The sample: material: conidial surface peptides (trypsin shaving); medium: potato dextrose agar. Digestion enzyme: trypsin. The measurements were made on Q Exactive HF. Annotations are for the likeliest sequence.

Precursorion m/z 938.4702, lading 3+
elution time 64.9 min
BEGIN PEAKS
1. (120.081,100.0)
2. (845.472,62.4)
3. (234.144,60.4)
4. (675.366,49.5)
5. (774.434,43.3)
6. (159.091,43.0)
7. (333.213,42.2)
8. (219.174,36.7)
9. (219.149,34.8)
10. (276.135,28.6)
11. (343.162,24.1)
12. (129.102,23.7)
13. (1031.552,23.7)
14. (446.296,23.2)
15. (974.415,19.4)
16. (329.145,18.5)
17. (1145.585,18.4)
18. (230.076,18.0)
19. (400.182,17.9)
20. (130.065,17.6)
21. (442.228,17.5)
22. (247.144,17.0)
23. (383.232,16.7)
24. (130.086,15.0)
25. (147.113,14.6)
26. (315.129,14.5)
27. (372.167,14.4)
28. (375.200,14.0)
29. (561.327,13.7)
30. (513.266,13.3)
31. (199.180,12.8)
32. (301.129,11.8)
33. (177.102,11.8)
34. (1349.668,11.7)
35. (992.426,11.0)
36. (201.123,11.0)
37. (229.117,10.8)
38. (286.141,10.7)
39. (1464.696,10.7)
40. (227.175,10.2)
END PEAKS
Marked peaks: immonium F (120.081); y1-H2O (129.102); y1-NH3 (130.086); y1 (147.113); immonium W (159.091); int. II-CO (199.180); int. SI (201.123); a2 (219.149); int. II (227.175); int. LD (229.117); int. ND (230.076); y2 (234.144); b2 (247.144); int. FQ (276.135); int. LDG (286.141); int. NW (301.129); int. QGE (315.129); int. VND (329.145); y3 (333.213); int. NDI (343.162); int. NWA (372.167); b3 (375.200); int. AVND (400.182); int. VNDI (442.228); y4 (446.296); y5 (561.327); y6 (675.366); y7 (774.434); y8 (845.472); b10-H2O (992.426); y9 (1031.552); y10 (1145.585)
Peptide: VFQGESSSTSIILDGFNWAVNDIVSK
Assignment confidence: 0.99
Modified residues: none | Precursor error: -1.1 ppm | Matched intensity: 86% | Measured neutral mass: 2812.389 Da | Stretches of unproven order: V1-F2, G4-F16